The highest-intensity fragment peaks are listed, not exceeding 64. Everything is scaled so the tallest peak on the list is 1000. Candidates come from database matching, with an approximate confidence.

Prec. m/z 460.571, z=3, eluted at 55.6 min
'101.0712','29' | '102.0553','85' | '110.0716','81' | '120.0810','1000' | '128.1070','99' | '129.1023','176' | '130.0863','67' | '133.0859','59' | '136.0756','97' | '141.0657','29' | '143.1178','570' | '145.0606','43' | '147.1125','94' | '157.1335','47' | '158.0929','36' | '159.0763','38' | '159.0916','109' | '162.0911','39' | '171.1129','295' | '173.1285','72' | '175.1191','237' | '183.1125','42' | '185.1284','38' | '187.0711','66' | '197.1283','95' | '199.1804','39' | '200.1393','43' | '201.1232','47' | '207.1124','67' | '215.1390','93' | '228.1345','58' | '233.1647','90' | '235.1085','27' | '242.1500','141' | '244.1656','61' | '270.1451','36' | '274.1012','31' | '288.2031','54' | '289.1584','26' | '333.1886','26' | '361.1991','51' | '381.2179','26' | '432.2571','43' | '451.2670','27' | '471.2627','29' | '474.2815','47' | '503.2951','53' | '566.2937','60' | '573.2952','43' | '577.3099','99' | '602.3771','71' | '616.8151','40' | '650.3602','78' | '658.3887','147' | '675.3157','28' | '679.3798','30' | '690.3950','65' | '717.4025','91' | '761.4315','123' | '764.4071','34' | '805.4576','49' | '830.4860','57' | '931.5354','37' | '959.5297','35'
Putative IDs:
- FSGEELDKLWR: firm
Modifications: none | Monoisotopic mass: 1378.6881 Da | Cleavages seen: 9 of 10 | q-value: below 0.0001 | Protein match: Alpha-2-macroglobulin receptor-associated protein (LRPAP1, P30533) | Residues: 164-174 | Precursor neutral mass: 1378.691 Da
Ion assignments:
'101.0712','29' <?> | '102.0553','85' <immonium E> | '110.0716','81' <?> | '120.0810','1000' <immonium F> | '128.1070','99' <?> | '129.1023','176' <?> | '130.0863','67' <?> | '133.0859','59' <?> | '136.0756','97' <?> | '141.0657','29' <?> | '143.1178','570' <?> | '145.0606','43' <?> | '147.1125','94' <?> | '157.1335','47' <?> | '158.0929','36' <y1-NH3> | '159.0763','38' <?> | '159.0916','109' <immonium W> | '162.0911','39' <?> | '171.1129','295' <?> | '173.1285','72' <?> | '175.1191','237' <y1> | '183.1125','42' <?> | '185.1284','38' <?> | '187.0711','66' <?> | '197.1283','95' <?> | '199.1804','39' <?> | '200.1393','43' <?> | '201.1232','47' <?> | '207.1124','67' <a2> | '215.1390','93' <?> | '228.1345','58' <?> | '233.1647','90' <?> | '235.1085','27' <b2> | '242.1500','141' <?> | '244.1656','61' <?> | '270.1451','36' <?> | '274.1012','31' <internal SGE> | '288.2031','54' <?> | '289.1584','26' <?> | '333.1886','26' <?> | '361.1991','51' <y2> | '381.2179','26' <?> | '432.2571','43' <?> | '451.2670','27' <?> | '471.2627','29' <y7-H2O++> | '474.2815','47' <y3> | '503.2951','53' <?> | '566.2937','60' <?> | '573.2952','43' <y9++> | '577.3099','99' <?> | '602.3771','71' <y4> | '616.8151','40' <y10++> | '650.3602','78' <?> | '658.3887','147' <?> | '675.3157','28' <?> | '679.3798','30' <?> | '690.3950','65' <?> | '717.4025','91' <y5> | '761.4315','123' <?> | '764.4071','34' <?> | '805.4576','49' <?> | '830.4860','57' <y6> | '931.5354','37' <?> | '959.5297','35' <y7>

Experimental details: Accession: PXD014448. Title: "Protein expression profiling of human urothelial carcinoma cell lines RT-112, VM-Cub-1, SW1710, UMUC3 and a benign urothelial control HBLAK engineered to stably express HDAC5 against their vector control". The sample was sourced from Homo sapiens. The study examines how stable lentiviral overexpression of HDAC5 changes the proteome of four urothelial carcinoma cell lines (RT112, VM-Cub-1, SW1710, UM-UC-3), each compared with its vector-only control. A benign immortalized urothelial cell line (HBLAK) with vector only was included as a non-cancerous reference. Experimental condition: strain: UM-UC-3; material: cultured cells; genotype: empty vector control; health: urothelial carcinoma; medium: DMEM GlutaMAX with 10% fetal calf serum. The protease used was trypsin. Instrument: Q Exactive; fragmentation: HCD.